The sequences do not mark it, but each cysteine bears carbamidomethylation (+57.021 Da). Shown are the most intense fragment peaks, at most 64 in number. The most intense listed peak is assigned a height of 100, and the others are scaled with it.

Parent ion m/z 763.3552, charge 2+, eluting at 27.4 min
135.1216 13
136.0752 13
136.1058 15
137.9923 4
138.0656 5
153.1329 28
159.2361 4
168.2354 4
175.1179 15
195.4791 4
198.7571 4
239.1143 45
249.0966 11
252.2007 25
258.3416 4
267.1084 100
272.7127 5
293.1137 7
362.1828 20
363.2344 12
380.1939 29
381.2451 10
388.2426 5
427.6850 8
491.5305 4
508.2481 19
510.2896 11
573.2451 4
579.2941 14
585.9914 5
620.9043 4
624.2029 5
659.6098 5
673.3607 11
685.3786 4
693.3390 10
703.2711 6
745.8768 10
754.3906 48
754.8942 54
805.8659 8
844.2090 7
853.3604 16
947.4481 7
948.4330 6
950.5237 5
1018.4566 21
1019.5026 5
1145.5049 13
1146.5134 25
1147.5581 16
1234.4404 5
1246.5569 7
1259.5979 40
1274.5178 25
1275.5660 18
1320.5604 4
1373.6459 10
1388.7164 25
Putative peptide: HELQANCYEEVK[+6.0201] - almost certain, 99%
PTMs: a heavy SILAC label on K12 | Calculated monoisotopic mass: 1524.6974 Da | Error: -1.0 ppm | Intensity explained: 63% | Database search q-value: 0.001 | Organism: Homo sapiens | Neutral mass: 1524.696 Da
Assigned peaks: b2 at 267.1084 | a2 at 239.1143 | y10 at 1259.5979 | b3 at 380.1939 | y1 at 153.1329 | b10 at 1274.5178 | y2 at 252.2007 | y9 at 1146.5134 | y8 at 1018.4566 | b3-H2O at 362.1828 | b4 at 508.2481 | b7 at 853.3604 | y1-NH3 at 136.1058 | b5 at 579.2941 | y1-H2O at 135.1216 | b9 at 1145.5049 | immonium Y at 136.0752 | y3-H2O at 363.2344 | y4 at 510.2896 | y5 at 673.3607 | b2-H2O at 249.0966 | y3 at 381.2451 | b6 at 693.3390 | y7 at 947.4481 | internal YE at 293.1137 | b9++ at 573.2451

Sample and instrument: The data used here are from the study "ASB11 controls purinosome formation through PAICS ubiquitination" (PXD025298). Origin (species): Homo sapiens. Recorded for this sample: material: kidney cells; treatment: proteasome inhibitor MG132; dose: 1 mM; time: 16 hours; medium: SILAC DMEM with 10% dialyzed fetal bovine serum; extract: K-ε-GG ubiquitin remnant peptide enrichment; method: SILAC (heavy Arg10/Lys6 vs light), Orbitrap Elite; silac mix: ASB11 overexpression (heavy) vs empty vector (light). The sample was digested using trypsin. The method of fragmentation was HCD.